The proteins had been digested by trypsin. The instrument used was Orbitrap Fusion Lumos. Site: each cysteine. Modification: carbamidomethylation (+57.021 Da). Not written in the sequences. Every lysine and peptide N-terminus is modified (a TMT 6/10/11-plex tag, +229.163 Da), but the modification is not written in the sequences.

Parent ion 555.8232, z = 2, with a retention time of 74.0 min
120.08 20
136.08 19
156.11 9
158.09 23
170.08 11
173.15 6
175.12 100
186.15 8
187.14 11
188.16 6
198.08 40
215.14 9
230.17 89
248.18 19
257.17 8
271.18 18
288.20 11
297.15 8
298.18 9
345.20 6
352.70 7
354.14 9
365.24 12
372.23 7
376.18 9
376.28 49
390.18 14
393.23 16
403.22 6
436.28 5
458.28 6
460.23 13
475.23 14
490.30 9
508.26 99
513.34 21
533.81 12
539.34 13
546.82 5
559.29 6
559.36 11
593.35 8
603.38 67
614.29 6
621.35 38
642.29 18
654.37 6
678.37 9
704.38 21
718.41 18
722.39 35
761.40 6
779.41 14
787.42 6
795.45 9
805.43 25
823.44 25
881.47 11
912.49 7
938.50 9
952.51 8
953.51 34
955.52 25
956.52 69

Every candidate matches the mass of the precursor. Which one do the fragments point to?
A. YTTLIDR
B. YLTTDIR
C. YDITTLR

C, YDITTLR. Matched b and y ions by option: 3 for A, 5 for B and 10 for C.

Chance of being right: 0.99
Fragment matches: 175.12 [y1+] | 508.26 [b2+] | 230.17 [intact tag] | 603.38 [y5+] | 621.35 [b3+] | 722.39 [b4+] | 805.43 [b5-H2O+] | 823.44 [b5+] | 158.09 [y1-NH3+] | 704.38 [b4-H2O+] | 136.08 [Y immonium] | 271.18 [y2-NH3+] | 718.41 [y6+] | 393.23 [b1+] | 365.24 [a1+] | 187.14 [IT-CO internal] | 288.20 [y2+] | 215.14 [IT internal] | 795.45 [a5+] | 490.30 [y4+] | 593.35 [a3+] | 372.23 [y3-NH3+] | 546.82 [precursor-H2O++]